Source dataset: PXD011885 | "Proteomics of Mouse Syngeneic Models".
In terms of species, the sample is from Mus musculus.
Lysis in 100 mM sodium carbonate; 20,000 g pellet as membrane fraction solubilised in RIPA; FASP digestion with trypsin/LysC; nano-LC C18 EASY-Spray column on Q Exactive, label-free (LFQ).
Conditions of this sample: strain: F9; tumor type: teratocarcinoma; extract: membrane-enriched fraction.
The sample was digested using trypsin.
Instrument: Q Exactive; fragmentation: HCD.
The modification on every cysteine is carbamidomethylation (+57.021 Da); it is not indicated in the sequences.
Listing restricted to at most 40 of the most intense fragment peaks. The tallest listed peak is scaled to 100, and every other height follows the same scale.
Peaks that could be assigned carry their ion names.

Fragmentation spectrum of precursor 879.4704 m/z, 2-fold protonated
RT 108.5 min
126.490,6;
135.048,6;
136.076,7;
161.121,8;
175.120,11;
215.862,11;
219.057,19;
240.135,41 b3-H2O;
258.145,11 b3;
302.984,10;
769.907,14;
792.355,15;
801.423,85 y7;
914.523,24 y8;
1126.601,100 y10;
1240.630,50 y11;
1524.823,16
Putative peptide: GTVLFNPDLPGLQCVK 90%
Modified residues: only the fixed ones | Molecular formula: C79H128N20O23S | Precursor mass error: +4.6 ppm | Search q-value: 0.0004 | Taxon: Mus musculus | Observed mass: 1756.926 Da | Residues whose order the peaks leave open: G1-V3, L4-F5, P7-D8, P10-K16